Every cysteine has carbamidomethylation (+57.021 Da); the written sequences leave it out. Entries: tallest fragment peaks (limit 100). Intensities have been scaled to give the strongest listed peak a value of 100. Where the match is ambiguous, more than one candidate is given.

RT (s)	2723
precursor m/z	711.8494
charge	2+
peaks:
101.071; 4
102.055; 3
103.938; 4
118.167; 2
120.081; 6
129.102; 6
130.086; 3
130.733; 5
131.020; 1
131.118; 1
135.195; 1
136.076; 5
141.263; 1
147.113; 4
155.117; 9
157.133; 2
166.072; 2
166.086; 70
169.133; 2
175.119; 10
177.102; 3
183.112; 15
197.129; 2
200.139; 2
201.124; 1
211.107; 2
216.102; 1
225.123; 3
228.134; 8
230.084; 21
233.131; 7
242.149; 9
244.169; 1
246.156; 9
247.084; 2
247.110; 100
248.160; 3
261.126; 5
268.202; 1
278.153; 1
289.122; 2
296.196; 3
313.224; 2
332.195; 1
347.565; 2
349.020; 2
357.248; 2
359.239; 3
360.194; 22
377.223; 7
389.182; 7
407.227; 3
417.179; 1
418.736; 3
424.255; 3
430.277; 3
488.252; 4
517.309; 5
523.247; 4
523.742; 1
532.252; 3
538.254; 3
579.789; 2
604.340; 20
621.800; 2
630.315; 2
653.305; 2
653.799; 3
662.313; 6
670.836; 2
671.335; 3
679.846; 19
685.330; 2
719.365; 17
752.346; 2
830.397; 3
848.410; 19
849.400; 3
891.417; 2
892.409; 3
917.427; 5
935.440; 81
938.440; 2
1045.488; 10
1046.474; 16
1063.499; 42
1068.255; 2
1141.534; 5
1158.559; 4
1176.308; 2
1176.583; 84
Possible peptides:
  VM(ox)LQSEDSSALAR	99%
Mass error: +1.5 ppm
Bonds covered: 12 of 12
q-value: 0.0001
From protein: glycerophosphodiester phosphodiesterase (AXG93_537s1030, A0A176WEJ8)
Location: 662-674
Residues the ladder does not order: none
Fragment matches: 247.110 b2+; 1176.583 y11+; 935.440 y9+; 1063.499 y10+; 360.194 b3+; 604.340 y6+; 848.410 y8+; 679.846 precursor-CH4SO++; 719.365 y7+; 1046.474 y10-NH3+; 183.112 b2-CH4SO+; 175.119 y1+; 1045.488 y10-H2O+; 246.156 y2+; 242.149 int. LQ; 233.131 int. M(ox)L-CO; 389.182 int. M(ox)LQ; 662.313 y12++; 917.427 y9-H2O+; 517.309 y5+; 261.126 int. M(ox)L; 488.252 b4+; 101.071 immonium Q; 523.247 y10-H2O++; 296.196 b3-CH4SO+; 430.277 y4+; 359.239 y3+; 830.397 y8-H2O+; 653.799 y12-NH3++; 102.055 immonium E; 532.252 y10++; 424.255 b4-CH4SO+; 653.305 y12-H2O++; 579.789 y11-H2O++; 630.315 y12-CH4SO++; 523.742 y10-NH3++

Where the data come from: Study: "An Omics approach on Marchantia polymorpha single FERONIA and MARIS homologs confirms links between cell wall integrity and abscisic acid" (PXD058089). Sample: Marchantia polymorpha. Experimental condition: run type: fraction series; material: thallus with rhizoids; pooled conditions: Tak-1, Tak-2, Mpfer-1, Mpmri-1; extract: strong cation exchange fractionation; fraction: SCX fraction 5. Proteins were cut into peptides with trypsin. Tandem mass spectra were obtained on Q Exactive Plus by means of HCD fragmentation.